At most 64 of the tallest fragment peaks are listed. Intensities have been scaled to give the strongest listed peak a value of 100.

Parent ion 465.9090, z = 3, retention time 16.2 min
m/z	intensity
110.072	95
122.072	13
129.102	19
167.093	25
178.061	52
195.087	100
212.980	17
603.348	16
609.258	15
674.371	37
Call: GHLDDAIAHYRK (90%)
Modified residues: none
Molecular formula: C61H94N20O18
Monoisotopic mass: 1394.7055 Da
Error: -0.2 ppm
Explained intensity: 79%
Neutral mass: 1394.705 Da
Stretches of unproven order: G1-H2, L3-A6, H9-K12
Peak labels: [(603.348, "y4"), (674.371, "y5 +A"), (195.087, "b2 +GH"), (609.258, "b6"), (129.102, "y1-H2O"), (167.093, "a2"), (110.072, "Imm-H")]

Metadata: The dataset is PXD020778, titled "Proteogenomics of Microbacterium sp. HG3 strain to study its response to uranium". Sample from Microbacterium sp. Sample details: strain: HG3. Enzyme used for proteolysis: trypsin. Instrument of acquisition: Q Exactive HF.